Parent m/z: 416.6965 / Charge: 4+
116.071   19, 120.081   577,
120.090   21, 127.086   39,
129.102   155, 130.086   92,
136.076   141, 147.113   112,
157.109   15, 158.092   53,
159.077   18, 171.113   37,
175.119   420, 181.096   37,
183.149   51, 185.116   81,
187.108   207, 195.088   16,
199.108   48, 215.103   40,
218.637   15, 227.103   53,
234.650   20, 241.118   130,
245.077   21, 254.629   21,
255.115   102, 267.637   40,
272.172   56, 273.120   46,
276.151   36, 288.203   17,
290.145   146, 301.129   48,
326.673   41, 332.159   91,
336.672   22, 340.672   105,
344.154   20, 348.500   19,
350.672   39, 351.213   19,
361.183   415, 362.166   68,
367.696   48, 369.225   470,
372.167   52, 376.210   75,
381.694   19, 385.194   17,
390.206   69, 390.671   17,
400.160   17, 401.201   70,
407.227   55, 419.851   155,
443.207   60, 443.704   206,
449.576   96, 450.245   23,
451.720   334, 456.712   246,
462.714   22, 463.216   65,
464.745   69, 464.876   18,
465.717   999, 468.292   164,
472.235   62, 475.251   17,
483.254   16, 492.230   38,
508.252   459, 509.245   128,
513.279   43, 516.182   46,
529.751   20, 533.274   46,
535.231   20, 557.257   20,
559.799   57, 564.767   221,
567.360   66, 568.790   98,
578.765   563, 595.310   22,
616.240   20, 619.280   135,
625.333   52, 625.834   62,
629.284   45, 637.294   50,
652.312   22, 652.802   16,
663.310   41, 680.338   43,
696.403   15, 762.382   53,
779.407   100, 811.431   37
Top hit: REEREETPEFADR (prob. 99%)
Mods: none | Formula: C68H106N22O27 | Mass error: -1.7 ppm | Share of listed intensity explained: 45% | Cleavages seen: 7 of 12 | Source protein: Small ribosomal subunit protein uS5 (rpsE, A1B044)
Peak identities: 175.119 -> y1, 290.145 -> y2, 361.183 -> y3, 181.096 -> y3 2+, 508.252 -> y4, 254.629 -> y4 2+, 637.294 -> y5, 350.672 -> b5 2+, 465.717 -> b7 2+, 578.765 -> b9 2+, 157.109 -> y1-H2O, 158.092 -> y1-NH3, 273.120 -> y2-NH3, 344.154 -> y3-NH3, 619.280 -> y5-H2O, 456.712 -> b7-H2O 2+, 171.113 -> internal-TP-CO, 199.108 -> internal-TP, 227.103 -> internal-PE, 120.081 -> immonium F

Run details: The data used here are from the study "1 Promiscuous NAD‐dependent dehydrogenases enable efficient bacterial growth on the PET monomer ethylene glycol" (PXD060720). The biological source of the sample is Paracoccus denitrificans SD1. Sample conditions: material: cells. Protein cleavage by trypsin. Acquisition details: instrument Orbitrap Exploris 480, fragmentation HCD.